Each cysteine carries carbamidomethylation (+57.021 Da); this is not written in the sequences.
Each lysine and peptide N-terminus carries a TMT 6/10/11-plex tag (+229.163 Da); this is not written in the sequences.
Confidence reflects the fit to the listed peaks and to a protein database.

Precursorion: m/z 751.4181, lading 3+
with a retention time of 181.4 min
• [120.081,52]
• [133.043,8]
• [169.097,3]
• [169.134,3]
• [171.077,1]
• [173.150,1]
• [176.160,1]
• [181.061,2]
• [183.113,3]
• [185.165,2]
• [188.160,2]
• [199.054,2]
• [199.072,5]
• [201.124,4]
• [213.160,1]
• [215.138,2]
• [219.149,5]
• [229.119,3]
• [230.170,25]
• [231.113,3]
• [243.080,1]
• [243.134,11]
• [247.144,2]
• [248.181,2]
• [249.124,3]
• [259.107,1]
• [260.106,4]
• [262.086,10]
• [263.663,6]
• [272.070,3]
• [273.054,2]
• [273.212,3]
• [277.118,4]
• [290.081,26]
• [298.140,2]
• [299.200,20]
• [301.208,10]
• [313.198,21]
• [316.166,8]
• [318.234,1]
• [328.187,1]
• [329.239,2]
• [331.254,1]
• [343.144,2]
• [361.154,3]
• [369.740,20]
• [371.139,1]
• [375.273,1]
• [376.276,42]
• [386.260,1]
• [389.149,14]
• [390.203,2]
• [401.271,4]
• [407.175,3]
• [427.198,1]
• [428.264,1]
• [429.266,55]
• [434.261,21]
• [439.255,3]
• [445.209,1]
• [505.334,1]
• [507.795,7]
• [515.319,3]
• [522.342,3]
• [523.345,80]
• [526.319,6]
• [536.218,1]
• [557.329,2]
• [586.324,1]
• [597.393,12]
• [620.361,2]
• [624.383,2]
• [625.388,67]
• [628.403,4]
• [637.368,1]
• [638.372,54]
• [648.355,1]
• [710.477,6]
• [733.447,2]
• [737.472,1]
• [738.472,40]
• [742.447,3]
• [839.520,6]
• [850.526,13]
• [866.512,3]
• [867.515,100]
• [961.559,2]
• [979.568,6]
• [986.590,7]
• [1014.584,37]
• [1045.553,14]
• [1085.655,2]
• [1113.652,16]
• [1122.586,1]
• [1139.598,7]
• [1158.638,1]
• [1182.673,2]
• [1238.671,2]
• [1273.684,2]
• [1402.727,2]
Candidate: AQPVIEFVCEVLDFK
Est. probability: 99%
Modified residues: only the fixed ones | Calculated monoisotopic mass: 2251.2328 Da | Backbone bonds with an ion: 13 of 14 | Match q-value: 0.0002 | Protein match: Protein argonaute-2 (AGO2, Q9UKV8) | Position in protein: 227-241 | Organism: Homo sapiens | Neutral mass: 2251.232 Da
Matched peaks:
| m/z | ion |
|---|---|
| 376.276 | y1 |
| 523.345 | y2 |
| 638.372 | y3 |
| 850.526 | y5 |
| 979.568 | y6 |
| 1139.598 | y7 |
| 1238.671 | y8 |
| 301.208 | b1 |
| 429.266 | b2 |
| 526.319 | b3 |
| 625.388 | b4 |
| 738.472 | b5 |
| 867.515 | b6 |
| 1014.584 | b7 |
| 1113.652 | b8 |
| 1273.684 | b9 |
| 1402.727 | b10 |
| 505.334 | y2-H2O |
| 620.361 | y3-H2O |
| 733.447 | y4-H2O |
| 961.559 | y6-H2O |
| 273.212 | a1 |
| 401.271 | a2 |
| 597.393 | a4 |
| 710.477 | a5 |
| 839.520 | a6 |
| 986.590 | a7 |
| 1085.655 | a8 |
| 185.165 | internal VI-CO |
| 201.124 | internal EV-CO |
| 213.160 | internal VI |
| 215.138 | internal IE-CO |
| 219.149 | internal FV-CO |
| 229.119 | internal EV |
| 243.134 | internal IE |
| 247.144 | internal FV |
| 249.124 | internal EF-CO |
| 259.107 | internal EF-H2O |
| 260.106 | internal VC |
| 262.086 | internal CE-CO |
| 272.070 | internal CE-H2O |
| 277.118 | internal EF |
| 290.081 | internal CE |
| 328.187 | internal VLD |
| 371.139 | internal VCE-H2O |
| 389.149 | internal VCE |
| 390.203 | internal IEF |
| 407.175 | internal FVC |
| 439.255 | internal PVIE |
| 536.218 | internal EFVC |
| 586.324 | internal PVIEF |
| 120.081 | imm. F |
| 133.043 | imm. C(cam) |
| 230.170 | cleaved tag |

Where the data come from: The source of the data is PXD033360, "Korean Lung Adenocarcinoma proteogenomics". Sample organism: Homo sapiens. Sample details: material: lung tissue; clinical group: never-smoker lung adenocarcinoma without EGFR or ALK alteration; extract: tryptic peptides, high-pH reversed-phase fraction, global proteome; fraction: 17. The sample was digested using trypsin. The spectra come from Q Exactive, and fragmentation was by HCD.